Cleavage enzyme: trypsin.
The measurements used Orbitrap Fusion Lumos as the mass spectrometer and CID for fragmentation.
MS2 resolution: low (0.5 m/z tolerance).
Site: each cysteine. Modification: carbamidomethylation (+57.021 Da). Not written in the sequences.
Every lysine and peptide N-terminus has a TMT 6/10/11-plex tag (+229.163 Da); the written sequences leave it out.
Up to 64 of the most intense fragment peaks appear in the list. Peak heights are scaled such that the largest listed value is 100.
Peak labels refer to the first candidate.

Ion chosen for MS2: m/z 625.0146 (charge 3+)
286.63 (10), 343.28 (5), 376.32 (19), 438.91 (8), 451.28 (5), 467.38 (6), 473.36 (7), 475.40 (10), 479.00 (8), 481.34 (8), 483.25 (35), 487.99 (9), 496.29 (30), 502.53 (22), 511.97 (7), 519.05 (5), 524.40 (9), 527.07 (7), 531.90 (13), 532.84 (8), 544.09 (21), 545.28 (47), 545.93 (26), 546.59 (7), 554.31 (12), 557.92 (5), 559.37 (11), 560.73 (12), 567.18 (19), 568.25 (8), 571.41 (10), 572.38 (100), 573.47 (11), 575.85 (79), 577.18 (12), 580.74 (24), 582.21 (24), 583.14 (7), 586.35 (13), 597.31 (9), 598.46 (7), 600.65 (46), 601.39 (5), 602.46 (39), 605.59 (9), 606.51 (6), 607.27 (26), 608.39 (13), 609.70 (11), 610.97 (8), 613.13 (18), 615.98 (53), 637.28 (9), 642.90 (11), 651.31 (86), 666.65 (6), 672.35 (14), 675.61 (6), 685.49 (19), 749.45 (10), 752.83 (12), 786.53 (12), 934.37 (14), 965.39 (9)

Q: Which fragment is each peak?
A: 376.32 is y1 +K, 475.40 is y2 +V, 572.38 is y3 +P, 685.49 is y4 +L, 343.28 is y4^2, 481.34 is b3 +HGG, 487.99 is b7^2, 545.28 is b8^2 +D, 651.31 is b10^2 +VL, 749.45 is b12^2 +PV, 554.31 is y3-H2O, 438.91 is b7-H3PO4^2, 496.29 is b8-H3PO4^2, 602.46 is b10-H3PO4^2, 573.47 is y3 isotope

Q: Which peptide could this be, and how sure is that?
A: HGGNVS[+79.9663]LDVLPVK
Chance of being right: 0.95

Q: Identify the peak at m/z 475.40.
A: Ion: y2. m/z: 475.40. Corresponds to the last 2 residues (VK), charge 1+.